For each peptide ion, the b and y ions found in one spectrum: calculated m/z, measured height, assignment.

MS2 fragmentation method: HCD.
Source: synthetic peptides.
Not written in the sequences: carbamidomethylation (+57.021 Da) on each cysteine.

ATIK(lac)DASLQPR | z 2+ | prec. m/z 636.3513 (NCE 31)
173.092 22 b2
175.119 47 y1
272.172 57 y2
336.195 1 y6 2+
400.230 19 y3
486.292 9 b4
493.767 10 y8 2+
513.314 6 y4
550.309 10 y9 2+
600.346 30 y5
600.833 1 y10 2+
601.319 3 b5
671.383 32 y6
786.410 100 y7
986.527 75 y8
1099.611 18 y9

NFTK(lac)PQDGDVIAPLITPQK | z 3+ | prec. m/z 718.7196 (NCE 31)
147.113 54 y1
262.119 27 b2
275.171 7 y2
282.145 2 b4 2+
330.671 1 b5 2+
350.224 2 y6 2+
363.166 5 b3
372.224 92 y3
398.750 41 y7 2+
434.269 16 y8 2+
452.214 5 b7 2+
473.272 46 y4
480.725 1 b8 2+
563.282 30 b4
586.356 26 y5
587.772 1 b10 2+
626.369 2 y12 2+
644.314 9 b11 2+
660.335 4 b5
683.882 1 y13 2+
699.440 15 y6
728.359 1 b13 2+
788.394 12 b6
796.438 6 y15 2+
796.493 100 y7
841.443 1 b15 2+
867.530 37 y8
896.496 2 y16 2+
903.421 3 b7
960.442 2 b8
980.614 16 y9
1020.554 8 y18 2+
1075.469 22 b9
1079.682 4 y10
1174.537 19 b10
1194.709 1 y11
1251.731 2 y12
1287.622 6 b11
1358.659 1 b12
1366.758 3 y13
1494.816 3 y14
1591.869 1 y15

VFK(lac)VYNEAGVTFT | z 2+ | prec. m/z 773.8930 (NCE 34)
120.066 3 y1
247.144 11 b2
267.134 42 y2
368.182 4 y3
412.221 3 b6 2+
447.260 100 b3
476.742 7 b7 2+
512.261 3 b8 2+
540.772 2 b9 2+
546.329 22 b4
709.392 10 b5
823.435 6 b6
952.477 21 b7
1023.515 6 b8
1080.536 16 b9
1280.652 3 b11

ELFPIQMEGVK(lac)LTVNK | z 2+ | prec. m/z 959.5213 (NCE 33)
147.113 15 y1
243.134 100 b2
261.156 58 y2
360.224 25 y3
390.202 10 b3
461.272 58 y4
487.255 9 b4
574.356 38 y5
600.339 3 b5
659.855 4 y11 2+
728.398 4 b6
764.924 31 y13 2+
774.472 64 y6
829.447 3 b14 2+
838.458 20 y14 2+
859.438 5 b7
873.540 13 y7
930.562 69 y8
988.481 2 b8
1059.604 64 y9
1144.571 3 b10
1190.645 98 y10
1318.703 71 y11
1431.788 21 y12
1528.840 72 y13
1675.909 5 y14

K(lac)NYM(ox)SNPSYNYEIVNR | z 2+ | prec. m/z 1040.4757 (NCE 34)
175.119 22 y1
289.162 12 y2
315.166 31 b2
388.230 19 y3
478.230 32 b3
501.314 16 y4
625.265 7 b4
630.357 7 y5
793.420 12 y6
826.340 3 b6
907.463 19 y7
1070.526 13 y8
1157.559 13 y9
1254.611 100 y10
1368.654 16 y11
1455.686 22 y12
1602.722 3 y13

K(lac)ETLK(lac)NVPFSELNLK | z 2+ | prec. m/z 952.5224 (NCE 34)
147.113 17 y1
260.197 9 y2
330.166 39 b2
374.240 14 y3
431.214 48 b3
487.324 18 y4
544.298 7 b4
703.398 14 y6
744.414 8 b5
850.467 6 y7
947.520 100 y8
1046.588 16 y9
1160.631 26 y10
1360.747 22 y11
1473.831 8 y12